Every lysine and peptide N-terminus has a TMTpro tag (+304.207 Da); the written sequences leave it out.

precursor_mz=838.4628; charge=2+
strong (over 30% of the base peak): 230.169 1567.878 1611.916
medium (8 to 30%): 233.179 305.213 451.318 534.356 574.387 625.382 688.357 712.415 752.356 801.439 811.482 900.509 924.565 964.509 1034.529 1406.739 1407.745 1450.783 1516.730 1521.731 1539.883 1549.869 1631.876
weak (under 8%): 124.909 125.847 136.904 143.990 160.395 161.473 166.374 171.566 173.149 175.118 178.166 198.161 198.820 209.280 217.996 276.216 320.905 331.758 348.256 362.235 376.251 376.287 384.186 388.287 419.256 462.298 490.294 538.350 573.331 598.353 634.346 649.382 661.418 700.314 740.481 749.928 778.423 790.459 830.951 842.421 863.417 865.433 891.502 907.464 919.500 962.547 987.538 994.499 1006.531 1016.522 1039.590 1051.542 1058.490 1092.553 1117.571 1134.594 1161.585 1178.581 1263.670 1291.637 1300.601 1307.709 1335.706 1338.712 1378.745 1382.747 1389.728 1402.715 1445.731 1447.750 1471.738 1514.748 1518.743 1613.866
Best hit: GGAM[+15.9949]DLVSSSK
Reliability: 99%
Modifications: oxidation on M4
Calculated mass: 1674.9108 Da
Error: +0.2 ppm
Cleavages seen: 10 of 10
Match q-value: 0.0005
Source protein: Succinyl-CoA:3-ketoacid coenzyme A transferase 1, mitochondrial (Oxct1, Q9D0K2)
Residues: 424-434
Protein's organism: Mus musculus
Marked peaks:
| m/z | ion |
|---|---|
| 305.213 | tag ion |
| 362.235 | b1 |
| 419.256 | b2 |
| 451.318 | y1 |
| 462.298 | a3 |
| 490.294 | b3 |
| 538.350 | y2 |
| 573.331 | b4-CH4SO |
| 625.382 | y3 |
| 688.357 | b5-CH4SO |
| 712.415 | y4 |
| 752.356 | b5 |
| 801.439 | b6-CH4SO |
| 811.482 | y5 |
| 865.433 | b6 |
| 900.509 | b7-CH4SO |
| 924.565 | y6 |
| 964.509 | b7 |
| 987.538 | b8-CH4SO |
| 1039.590 | y7 |
| 1051.542 | b8 |

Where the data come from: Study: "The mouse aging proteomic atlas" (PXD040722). This one is from Mus musculus. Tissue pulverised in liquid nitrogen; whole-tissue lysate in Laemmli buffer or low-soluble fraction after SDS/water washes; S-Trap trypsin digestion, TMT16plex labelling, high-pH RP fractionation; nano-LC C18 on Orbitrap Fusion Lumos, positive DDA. Sample conditions: strain: C57BL/6J; genotype: wild type; mixed in run: ages 6, 15, 24 and 30 months. Digested with trypsin. The data come from Orbitrap Fusion Lumos.